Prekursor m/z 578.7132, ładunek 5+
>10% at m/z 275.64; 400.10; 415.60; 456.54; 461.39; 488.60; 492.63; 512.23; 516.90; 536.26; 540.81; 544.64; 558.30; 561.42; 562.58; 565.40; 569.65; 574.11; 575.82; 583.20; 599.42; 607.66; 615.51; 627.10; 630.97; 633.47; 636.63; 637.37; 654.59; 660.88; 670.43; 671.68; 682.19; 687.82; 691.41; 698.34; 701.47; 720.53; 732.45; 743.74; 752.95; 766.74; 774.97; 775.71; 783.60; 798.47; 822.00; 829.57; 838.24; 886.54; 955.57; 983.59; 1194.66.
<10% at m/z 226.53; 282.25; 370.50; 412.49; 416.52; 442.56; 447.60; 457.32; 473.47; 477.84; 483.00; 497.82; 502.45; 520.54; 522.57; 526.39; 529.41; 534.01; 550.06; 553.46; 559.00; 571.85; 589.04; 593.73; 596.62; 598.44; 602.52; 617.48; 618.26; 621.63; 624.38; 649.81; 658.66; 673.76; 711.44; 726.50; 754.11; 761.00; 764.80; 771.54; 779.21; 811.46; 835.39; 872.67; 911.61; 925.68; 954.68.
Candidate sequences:
1. SGNKPDAKIASSGKPEKPNPGPVATGEKK: 0.98
Calculated monoisotopic mass: 2888.5356 Da; Explained intensity: 32%; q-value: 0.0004; Protein: Cell cycle exit and neuronal differentiation protein 1 (CEND1, A0ABM5F8I4); Position in protein: 9-37; Protein's organism: Pogona vitticeps; Order taken from the database: S1-D6, A10-K14, E16-K17, P18-N19, A24-T25, G26-K29
Interpreted peaks: b(8)(2+) (400.10); b(9)(2+) (456.54); y(4) (461.39); y(10)(2+) (492.63); b(6) (599.42); b(13)(2+) or y(18)(3+) (607.66); y(6) (633.47); b(7) (670.43); b(14)(2+) (671.68); b(21)(3+) (687.82); y(21)(3+) (698.34); y(14)(2+) (726.50); y(7) (732.45); y(15)(2+) (774.97); b(8) (798.47); y(8) (829.57); y(9) (886.54); b(9) (911.61); y(10) (983.59); y(12) (1194.66)

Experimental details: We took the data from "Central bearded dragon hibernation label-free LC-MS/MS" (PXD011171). The sample was taken from Pogona vitticeps. Enzymatic digestion was performed using trypsin. Instrument = Orbitrap Fusion Lumos. MS2 resolution: low (0.5 m/z tolerance).